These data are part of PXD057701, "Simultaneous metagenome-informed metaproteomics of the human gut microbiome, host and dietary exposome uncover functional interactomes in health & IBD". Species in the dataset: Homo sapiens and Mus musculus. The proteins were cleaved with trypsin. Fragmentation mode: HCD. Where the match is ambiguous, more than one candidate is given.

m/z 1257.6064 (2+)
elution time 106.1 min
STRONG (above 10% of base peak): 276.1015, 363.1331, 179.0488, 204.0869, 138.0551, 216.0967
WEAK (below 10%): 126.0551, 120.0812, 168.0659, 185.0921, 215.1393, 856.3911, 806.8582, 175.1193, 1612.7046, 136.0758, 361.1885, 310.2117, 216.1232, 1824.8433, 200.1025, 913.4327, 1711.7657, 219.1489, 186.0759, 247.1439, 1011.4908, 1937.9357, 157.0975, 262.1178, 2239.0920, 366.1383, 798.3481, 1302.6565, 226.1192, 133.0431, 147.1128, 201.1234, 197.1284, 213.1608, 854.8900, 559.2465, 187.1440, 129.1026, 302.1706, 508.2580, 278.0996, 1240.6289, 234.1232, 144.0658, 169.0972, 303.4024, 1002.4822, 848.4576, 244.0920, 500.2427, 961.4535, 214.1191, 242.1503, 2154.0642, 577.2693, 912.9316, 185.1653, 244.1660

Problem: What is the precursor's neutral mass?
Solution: (m/z − 1.00728) × 2 = 2513.198 Da.

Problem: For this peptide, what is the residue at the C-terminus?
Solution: C, that is, cysteine.

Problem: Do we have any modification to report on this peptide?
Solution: Yes; carbamidomethylation on C5 and carbamidomethylation on C21.

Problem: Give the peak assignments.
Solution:
ion	m/z
y(1) +C[+57.0215]	179.0488
y(2) +P	276.1015
y(3) +S	363.1331
y(5) +TL	577.2693
y(11)	1302.6565
b(2) +VF	247.1439
b(3) +N	361.1885
b(4) +F	508.2580
b(13)	1612.7046
b(13)²⁺	806.8582
b(14) +V	1711.7657
b(14)²⁺	856.3911
b(15) +L	1824.8433
b(15)²⁺	912.9316
b(16) +L	1937.9357
b(19) +TLS	2239.0920
y(5)-H2O	559.2465
b(13)-NH3²⁺	798.3481
b(17)-NH3²⁺	1011.4908
a(2)	219.1489
internal-SP-CO	157.0975
internal-SP	185.0921
internal-VL-CO	185.1653
internal-LT-CO	187.1440
internal-LT-H2O	197.1284
internal-TV	201.1234
internal-VL	213.1608
internal-LT	215.1393
internal-SQ	216.0967
internal-FN-CO	234.1232
internal-FN	262.1178
internal-TLS	302.1706
internal-VRED	500.2427
imm. F	120.0812
imm. C(cam)	133.0431
b(15)²⁺ 13C	913.4327

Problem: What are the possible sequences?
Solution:
1. VFNFC[+57.0215]SQETVREDVLLTLSPC[+57.0215] (0.99)

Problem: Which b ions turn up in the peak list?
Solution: b2, b3, b4, b13, b14, b15, b16 and b19.

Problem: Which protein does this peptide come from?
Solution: Pancreatic triacylglycerol lipase (Pnlip, Q6P8U6, Mus musculus), residues 445 to 465.